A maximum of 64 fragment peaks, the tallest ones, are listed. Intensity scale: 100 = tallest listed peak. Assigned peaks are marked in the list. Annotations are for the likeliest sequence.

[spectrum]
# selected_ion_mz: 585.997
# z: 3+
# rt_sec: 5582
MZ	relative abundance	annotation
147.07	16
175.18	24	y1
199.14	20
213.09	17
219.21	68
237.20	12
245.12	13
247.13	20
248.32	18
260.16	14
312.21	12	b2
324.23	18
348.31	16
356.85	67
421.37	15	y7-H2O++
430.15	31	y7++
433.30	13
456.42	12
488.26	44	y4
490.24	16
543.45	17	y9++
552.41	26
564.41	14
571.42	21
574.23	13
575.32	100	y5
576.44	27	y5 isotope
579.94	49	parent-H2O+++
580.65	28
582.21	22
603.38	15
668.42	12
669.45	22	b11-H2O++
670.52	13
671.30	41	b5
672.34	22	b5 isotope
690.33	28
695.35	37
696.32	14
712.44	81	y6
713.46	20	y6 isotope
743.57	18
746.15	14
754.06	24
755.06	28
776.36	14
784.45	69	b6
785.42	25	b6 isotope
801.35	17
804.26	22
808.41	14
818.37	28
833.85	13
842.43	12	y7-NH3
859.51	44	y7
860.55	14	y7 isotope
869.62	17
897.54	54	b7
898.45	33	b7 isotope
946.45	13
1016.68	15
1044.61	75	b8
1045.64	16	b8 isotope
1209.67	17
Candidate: (+42.01)-LRETEILFHSSLLR
Assignment confidence: toss-up
Neutral mass: 1754.969 Da

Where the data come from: Species listed for the study: Homo sapiens and Mus musculus. Digestion of the proteins employed trypsin. Fragment spectra were generated by HCD and measured on Orbitrap Fusion Lumos. The fragment scans are low resolution (about ±0.5 m/z).